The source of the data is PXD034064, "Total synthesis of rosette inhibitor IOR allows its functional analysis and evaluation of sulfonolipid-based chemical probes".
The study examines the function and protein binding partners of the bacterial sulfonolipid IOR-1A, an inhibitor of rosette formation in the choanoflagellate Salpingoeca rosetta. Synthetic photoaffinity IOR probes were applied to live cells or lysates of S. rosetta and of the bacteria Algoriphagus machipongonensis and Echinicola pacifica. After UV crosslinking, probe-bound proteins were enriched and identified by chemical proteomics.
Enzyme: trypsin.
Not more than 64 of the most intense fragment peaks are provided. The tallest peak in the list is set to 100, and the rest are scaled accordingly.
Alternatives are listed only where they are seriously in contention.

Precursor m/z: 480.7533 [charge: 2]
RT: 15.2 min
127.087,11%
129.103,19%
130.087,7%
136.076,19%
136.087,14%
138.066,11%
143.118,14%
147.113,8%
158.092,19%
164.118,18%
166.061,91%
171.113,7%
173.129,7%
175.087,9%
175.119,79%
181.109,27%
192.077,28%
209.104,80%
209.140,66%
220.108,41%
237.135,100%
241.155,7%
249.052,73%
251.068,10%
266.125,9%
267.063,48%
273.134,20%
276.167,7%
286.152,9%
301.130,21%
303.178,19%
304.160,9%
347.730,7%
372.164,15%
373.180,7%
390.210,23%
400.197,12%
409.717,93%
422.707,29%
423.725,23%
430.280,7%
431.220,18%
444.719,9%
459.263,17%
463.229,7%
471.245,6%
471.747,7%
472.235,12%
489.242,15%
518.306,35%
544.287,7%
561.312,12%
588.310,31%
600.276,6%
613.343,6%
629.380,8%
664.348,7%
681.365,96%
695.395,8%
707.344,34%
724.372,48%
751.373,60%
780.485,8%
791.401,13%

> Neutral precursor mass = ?
959.492 Da, found by subtracting 1.00728 from the m/z and multiplying the difference by 2.

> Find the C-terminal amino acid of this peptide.
Arginine [R].

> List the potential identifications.
VHYK[Carbamyl]NTR
Posterior probability: 90%

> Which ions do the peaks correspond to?
  136.076 Y immonium
  158.092 y1-NH3
  175.119 y1
  209.140 a2
  237.135 b2
  276.167 y2
  286.152 b4(2+)
  373.180 y3-NH3
  390.210 y3
  400.197 b3
  422.707 y6-NH3(2+)
  431.220 y6(2+)
  471.747 parent-H2O(2+)
  544.287 y4-NH3
  561.312 y4
  707.344 y5-NH3
  724.372 y5

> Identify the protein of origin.
Ribosomal protein rpl17 (PTSG_04745, F2U9K7, Salpingoeca rosetta), residues 24 to 30.